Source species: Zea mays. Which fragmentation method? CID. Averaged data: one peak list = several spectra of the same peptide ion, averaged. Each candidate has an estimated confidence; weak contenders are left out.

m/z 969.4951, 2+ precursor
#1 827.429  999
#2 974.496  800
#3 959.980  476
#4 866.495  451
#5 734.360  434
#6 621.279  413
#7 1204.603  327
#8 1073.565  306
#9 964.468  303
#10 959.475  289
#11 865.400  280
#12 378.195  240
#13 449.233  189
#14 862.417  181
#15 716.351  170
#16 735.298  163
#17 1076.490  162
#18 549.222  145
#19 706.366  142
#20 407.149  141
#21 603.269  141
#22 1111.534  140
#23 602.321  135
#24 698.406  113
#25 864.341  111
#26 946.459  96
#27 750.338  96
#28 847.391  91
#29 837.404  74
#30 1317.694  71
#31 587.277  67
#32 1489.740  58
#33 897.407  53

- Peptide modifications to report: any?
  No.

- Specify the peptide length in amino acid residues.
  17 residues.

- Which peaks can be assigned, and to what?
  602.321 = y5+; 827.429 = y7+ +PQ; 974.496 = y8+ +F; 1073.565 = y9+ +V; 1204.603 = y10+ +M; 1317.694 = y11+ +I; 1489.740 = y13+ +GD; 862.417 = y15++ +YA; 378.195 = b3+ +TLY; 449.233 = b4+ +A; 621.279 = b6+ +GD; 734.360 = b7+ +I; 865.400 = b8+ +M; 964.468 = b9+ +V; 1111.534 = b10+ +F; 603.269 = b6-H2O+; 716.351 = b7-H2O+; 847.391 = b8-H2O+; 946.459 = b9-H2O+; 706.366 = a7+; 837.404 = a8+; 407.149 = int. YAGD

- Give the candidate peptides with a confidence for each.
  1. TLYAGDIMVFPQGLLHY [99%]

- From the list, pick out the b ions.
  b3, b4, b6, b7, b8, b9 and b10.